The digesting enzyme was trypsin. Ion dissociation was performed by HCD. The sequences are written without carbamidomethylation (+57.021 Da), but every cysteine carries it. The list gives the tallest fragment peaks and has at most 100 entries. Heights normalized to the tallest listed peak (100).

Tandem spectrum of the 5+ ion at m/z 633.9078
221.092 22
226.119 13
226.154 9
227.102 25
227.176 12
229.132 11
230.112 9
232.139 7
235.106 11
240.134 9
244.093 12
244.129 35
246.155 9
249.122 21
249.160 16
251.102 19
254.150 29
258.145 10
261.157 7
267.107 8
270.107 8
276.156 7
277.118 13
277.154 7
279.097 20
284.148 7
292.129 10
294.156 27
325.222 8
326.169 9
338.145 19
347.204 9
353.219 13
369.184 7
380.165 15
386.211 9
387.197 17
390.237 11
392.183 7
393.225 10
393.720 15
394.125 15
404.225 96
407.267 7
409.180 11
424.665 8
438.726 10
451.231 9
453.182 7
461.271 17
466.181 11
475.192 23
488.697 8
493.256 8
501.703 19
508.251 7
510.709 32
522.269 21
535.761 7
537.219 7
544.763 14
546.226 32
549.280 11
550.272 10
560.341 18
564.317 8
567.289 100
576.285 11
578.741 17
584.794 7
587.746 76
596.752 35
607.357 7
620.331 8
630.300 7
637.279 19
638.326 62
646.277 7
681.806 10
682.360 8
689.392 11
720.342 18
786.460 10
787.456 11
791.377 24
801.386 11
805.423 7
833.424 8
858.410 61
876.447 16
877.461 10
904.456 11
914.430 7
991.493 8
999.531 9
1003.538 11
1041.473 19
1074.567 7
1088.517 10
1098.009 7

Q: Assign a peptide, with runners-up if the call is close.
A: DQDGHGTHTAATVAGSPVHGANLLGYAYGTAR
Certainty: 99%

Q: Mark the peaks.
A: internal GY at 221.092 | internal TAA-H2O at 226.119 | internal LL at 227.176 | y2-NH3 at 229.132 | internal GTA at 230.112 | internal YA at 235.106 | b2 at 244.093 | internal TAA at 244.129 | y2 at 246.155 | y5^2+ at 284.148 | internal GYA at 292.129 | internal VHG at 294.156 | y3 at 347.204 | internal HGAN at 380.165 | y4-H2O at 386.211 | y4-NH3 at 387.197 | y4 at 404.225 | b8^2+ at 424.665 | b9-H2O^2+ at 466.181 | b9^2+ at 475.192 | b10-H2O^2+ at 501.703 | b10^2+ at 510.709 | b11-H2O^2+ at 537.219 | b11^2+ at 546.226 | y5-H2O at 549.280 | y5 at 567.289 | internal PVHGAN at 576.285 | b12-H2O^2+ at 587.746 | b12^2+ at 596.752 | precursor-H2O^5+ at 630.300 | b13-H2O^2+ at 637.279 | y6 at 638.326 | b14^2+ at 681.806 | y7 at 801.386 | y8 at 858.410 | b22^2+ at 1041.473 | b23^2+ at 1098.009

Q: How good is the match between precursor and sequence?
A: The deviation from the calculated m/z of 633.9078 is +0.1 ppm.

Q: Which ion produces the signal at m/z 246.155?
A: That's y2 at m/z 246.155, in other words the last 2 residues (AR), charge 1+.

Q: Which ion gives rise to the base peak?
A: m/z 567.289: y5, the last 5 residues (YGTAR), charge 1+.